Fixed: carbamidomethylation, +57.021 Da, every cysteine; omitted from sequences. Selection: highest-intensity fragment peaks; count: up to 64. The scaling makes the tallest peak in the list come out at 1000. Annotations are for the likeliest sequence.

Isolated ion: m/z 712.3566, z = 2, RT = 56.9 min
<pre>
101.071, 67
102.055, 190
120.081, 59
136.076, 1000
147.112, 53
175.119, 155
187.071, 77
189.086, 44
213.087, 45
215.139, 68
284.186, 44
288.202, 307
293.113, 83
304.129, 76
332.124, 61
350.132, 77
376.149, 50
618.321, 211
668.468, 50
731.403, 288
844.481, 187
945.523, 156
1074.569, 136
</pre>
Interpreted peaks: imm Y at 136.076 | y2 at 288.202 | y6 at 731.403 | y5 at 618.321 | a1 at 102.055 | y7 at 844.481 | y8 at 945.523 | y1 at 175.119 | y9 at 1074.569 | internal YE at 293.113 | b3 at 350.132 | b2 at 187.071 | internal TL at 215.139 | b3-H2O at 332.124
Sequence: EGYETLLNTDLR
Reliability: 99%
Mass error: -0.3 ppm
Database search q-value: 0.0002
Organism: Escherichia coli

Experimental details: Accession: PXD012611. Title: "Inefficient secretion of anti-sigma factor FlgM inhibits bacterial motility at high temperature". Source organism: Escherichia coli. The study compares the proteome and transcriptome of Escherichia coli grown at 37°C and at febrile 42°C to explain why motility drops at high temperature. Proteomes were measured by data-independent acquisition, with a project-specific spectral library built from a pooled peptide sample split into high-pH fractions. Sample details: run type: fraction series; material: cells; pool: peptides of all growth temperatures (37°C and 42°C); extract: high pH reversed-phase peptide fraction. The digest was prepared with trypsin. Instrument = Q Exactive.